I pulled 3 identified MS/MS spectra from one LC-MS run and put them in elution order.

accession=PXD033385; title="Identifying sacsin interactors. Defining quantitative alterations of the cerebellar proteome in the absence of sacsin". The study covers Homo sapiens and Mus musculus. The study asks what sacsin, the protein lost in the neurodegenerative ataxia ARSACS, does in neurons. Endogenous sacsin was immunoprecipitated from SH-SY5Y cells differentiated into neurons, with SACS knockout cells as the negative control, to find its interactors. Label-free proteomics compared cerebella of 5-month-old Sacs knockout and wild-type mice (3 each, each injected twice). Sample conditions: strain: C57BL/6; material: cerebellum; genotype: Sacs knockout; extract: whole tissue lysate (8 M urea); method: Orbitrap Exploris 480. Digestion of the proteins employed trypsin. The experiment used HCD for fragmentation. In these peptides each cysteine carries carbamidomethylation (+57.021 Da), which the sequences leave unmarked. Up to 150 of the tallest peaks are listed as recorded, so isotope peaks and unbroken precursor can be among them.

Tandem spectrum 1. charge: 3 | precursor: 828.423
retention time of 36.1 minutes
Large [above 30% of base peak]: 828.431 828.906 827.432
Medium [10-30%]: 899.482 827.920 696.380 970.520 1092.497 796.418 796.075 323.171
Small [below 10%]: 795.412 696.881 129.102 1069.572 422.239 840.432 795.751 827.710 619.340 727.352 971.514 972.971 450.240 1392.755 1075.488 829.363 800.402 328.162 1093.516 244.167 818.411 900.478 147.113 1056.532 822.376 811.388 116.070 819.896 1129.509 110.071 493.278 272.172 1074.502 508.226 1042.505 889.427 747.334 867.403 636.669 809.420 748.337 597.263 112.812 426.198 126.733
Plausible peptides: {"QGAAPQAENGPAPGPAVAPSVATEAPK": "90%"}
Monoisotopic mass: 2482.2452 Da | Cleavages seen: 9 of 26 | Residues whose order the peaks leave open: Q1-A4, P5-N9, G10-A12, P13-G14, P15-A16, P19-A25
Matched peaks:
mz,ion
147.113,y1 +K
244.167,y2 +P
899.482,y9
450.240,y9²⁺
970.520,y10 +A
1069.572,y11 +V
619.340,y13²⁺ +PA
696.380,y15²⁺ +PG
328.162,b4
867.403,b9
1092.497,b12 +GPA
129.102,y1-H2O
1074.502,b12-H2O
1075.488,b12-NH3
323.171,internal-GPAP
422.239,internal-PGPAV
426.198,internal-PQAE
493.278,internal-PGPAVA
597.263,internal-PQAENG
696.881,y15²⁺ iso1
900.478,y9 iso1

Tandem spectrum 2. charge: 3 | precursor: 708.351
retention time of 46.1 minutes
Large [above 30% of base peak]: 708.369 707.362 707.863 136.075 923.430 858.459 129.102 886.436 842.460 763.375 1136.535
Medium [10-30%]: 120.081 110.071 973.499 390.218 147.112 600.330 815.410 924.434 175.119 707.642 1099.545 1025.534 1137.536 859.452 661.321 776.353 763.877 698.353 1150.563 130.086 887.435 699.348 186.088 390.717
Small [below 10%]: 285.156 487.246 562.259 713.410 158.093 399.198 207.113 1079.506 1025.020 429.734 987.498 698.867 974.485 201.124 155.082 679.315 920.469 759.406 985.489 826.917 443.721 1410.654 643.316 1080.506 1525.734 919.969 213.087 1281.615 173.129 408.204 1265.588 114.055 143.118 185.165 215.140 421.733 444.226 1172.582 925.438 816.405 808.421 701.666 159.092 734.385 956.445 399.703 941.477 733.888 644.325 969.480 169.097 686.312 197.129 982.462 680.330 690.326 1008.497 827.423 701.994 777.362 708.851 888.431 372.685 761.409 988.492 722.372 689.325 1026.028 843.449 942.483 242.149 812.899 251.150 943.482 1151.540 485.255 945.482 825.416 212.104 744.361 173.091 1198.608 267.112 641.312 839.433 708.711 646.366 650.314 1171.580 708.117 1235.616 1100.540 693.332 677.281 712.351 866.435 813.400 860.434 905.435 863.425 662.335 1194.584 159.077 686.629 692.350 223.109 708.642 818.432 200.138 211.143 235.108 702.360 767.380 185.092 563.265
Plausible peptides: {"RAMQIIEMYEPDEELKK": "99%"}
Monoisotopic mass: 2122.0439 Da | Cleavages seen: 9 of 16 | Residues whose order the peaks leave open: R1-Q4, D12-K16
Matched peaks:
mz,ion
147.112,y1 +K
761.409,y6
858.459,y7 +P
429.734,y7²⁺
987.498,y8 +E
1150.563,y9 +Y
1281.615,y10 +M
641.312,y10²⁺
1410.654,y11 +E
487.246,b4
600.330,b5 +I
713.410,b6 +I
842.460,b7 +E
421.733,b7²⁺
973.499,b8 +M
1265.588,b10 +YE
129.102,y1-H2O
130.086,y1-NH3
969.480,y8-H2O
485.255,y8-H2O²⁺
825.416,b7-NH3
702.360,precursor-H2O³⁺
444.226,internal-AMQI
712.351,internal-PDEELK
136.075,Y immonium

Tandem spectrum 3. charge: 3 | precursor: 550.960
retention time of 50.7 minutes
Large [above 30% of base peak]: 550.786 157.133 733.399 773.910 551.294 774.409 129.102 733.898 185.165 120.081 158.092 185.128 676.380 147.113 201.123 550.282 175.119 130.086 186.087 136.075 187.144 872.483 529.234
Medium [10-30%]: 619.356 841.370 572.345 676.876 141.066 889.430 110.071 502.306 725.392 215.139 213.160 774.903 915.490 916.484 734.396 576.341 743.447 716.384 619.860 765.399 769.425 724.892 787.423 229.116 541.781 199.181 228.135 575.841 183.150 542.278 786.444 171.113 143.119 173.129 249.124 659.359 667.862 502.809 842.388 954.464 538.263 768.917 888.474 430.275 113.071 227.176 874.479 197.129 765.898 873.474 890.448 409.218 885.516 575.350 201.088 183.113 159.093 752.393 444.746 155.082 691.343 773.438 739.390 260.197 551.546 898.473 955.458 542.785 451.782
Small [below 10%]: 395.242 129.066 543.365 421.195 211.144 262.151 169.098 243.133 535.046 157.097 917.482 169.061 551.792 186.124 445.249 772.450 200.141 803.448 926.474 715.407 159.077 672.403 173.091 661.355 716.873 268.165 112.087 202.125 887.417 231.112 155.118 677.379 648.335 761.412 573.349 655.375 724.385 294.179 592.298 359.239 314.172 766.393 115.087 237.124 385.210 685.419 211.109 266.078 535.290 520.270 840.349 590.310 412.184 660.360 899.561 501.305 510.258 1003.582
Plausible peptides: {"NANNSFTIITPFRR": "99%"}
Monoisotopic mass: 1649.8638 Da | Cleavages seen: 8 of 13 | Residues whose order the peaks leave open: I9-R13
Matched peaks:
mz,ion
175.119,y1 +R
395.242,y6²⁺
451.782,y7²⁺ +I
502.306,y8²⁺ +T
575.841,y9²⁺ +F
619.356,y10²⁺ +S
733.399,y12²⁺ +NN
768.917,y13²⁺ +A
186.087,b2 +NA
659.359,y5-NH3
772.450,y6-NH3
667.862,y11-NH3²⁺
724.892,y12-NH3²⁺
169.061,b2-NH3
158.092,a2
112.087,R-NH3 immonium
120.081,F immonium
502.809,y8²⁺ iso1
576.341,y9²⁺ iso1
619.860,y10²⁺ iso1
660.360,y5-NH3 iso1
725.392,y12-NH3²⁺ iso1
733.898,y12²⁺ iso1
734.396,y12²⁺ iso2
769.425,y13²⁺ iso1